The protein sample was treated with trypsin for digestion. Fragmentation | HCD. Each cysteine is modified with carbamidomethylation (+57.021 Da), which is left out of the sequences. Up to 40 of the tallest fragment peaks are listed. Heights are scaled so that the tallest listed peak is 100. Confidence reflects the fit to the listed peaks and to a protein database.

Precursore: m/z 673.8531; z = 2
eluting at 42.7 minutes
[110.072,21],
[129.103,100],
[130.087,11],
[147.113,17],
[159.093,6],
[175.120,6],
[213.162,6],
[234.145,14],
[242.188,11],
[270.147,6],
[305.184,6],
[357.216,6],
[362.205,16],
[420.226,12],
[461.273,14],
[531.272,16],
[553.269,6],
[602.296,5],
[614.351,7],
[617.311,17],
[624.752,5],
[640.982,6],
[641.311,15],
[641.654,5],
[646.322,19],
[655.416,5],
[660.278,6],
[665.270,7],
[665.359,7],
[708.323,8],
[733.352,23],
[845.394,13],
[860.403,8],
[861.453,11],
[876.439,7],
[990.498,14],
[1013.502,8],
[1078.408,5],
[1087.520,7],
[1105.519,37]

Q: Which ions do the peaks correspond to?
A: [(129.10, "y1-18"), (130.09, "y1-17"), (147.11, "y1"), (159.09, "imm. W"), (234.15, "y2"), (242.19, "b2"), (357.22, "b3"), (420.23, "y3"), (553.27, "y9^2"), (614.35, "b5"), (617.31, "y10^2"), (646.32, "y5"), (733.35, "y6"), (861.45, "y7"), (990.50, "y8"), (1087.52, "y9-18"), (1105.52, "y9")]

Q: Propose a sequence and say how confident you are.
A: IKDEKSPEWSK [confident]

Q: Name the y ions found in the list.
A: y1, y2, y3, y5, y6, y7, y8, y9 and y10.